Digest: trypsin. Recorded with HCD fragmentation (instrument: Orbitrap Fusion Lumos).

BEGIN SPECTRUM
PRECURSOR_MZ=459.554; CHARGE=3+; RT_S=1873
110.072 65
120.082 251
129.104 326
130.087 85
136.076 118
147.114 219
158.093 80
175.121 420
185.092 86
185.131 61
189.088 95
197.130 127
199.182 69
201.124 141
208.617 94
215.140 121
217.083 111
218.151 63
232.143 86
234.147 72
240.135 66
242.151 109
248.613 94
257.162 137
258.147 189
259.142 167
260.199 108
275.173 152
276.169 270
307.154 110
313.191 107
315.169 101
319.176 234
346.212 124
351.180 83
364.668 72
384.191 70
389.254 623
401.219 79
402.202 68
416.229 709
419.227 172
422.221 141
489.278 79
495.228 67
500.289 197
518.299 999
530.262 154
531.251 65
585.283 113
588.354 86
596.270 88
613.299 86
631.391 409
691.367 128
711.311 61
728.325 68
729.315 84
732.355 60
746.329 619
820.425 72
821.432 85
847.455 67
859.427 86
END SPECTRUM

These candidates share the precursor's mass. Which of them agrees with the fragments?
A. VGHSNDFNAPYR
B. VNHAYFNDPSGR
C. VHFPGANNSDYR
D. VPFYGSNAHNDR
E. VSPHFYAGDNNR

Pick B, VNHAYFNDPSGR. Number of matched b and y ions: 3 for A, 9 for B, 1 for C, 2 for D and 1 for E.

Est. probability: 0.99
Fragment assignments: y1 +R at 175.121 | y2 +G at 232.143 | y3 +S at 319.176 | y4 +P at 416.229 | y4^2 at 208.617 | b3 +VNH at 351.180 | b4 +A at 422.221 | b5 +Y at 585.283 | b6 +F at 732.355 | y1-17 at 158.093 | immonium H at 110.072 | immonium F at 120.082 | immonium Y at 136.076
Likely interfering peptide: KGESQTDIEITR, charge 3, m/z 459.58; its peaks: y2 at 276.169 | b3 at 315.169 | y3 at 389.254 | b4 at 402.202 | y4 at 518.299 | b5 at 530.262 | y7 at 847.455 | b8 at 859.427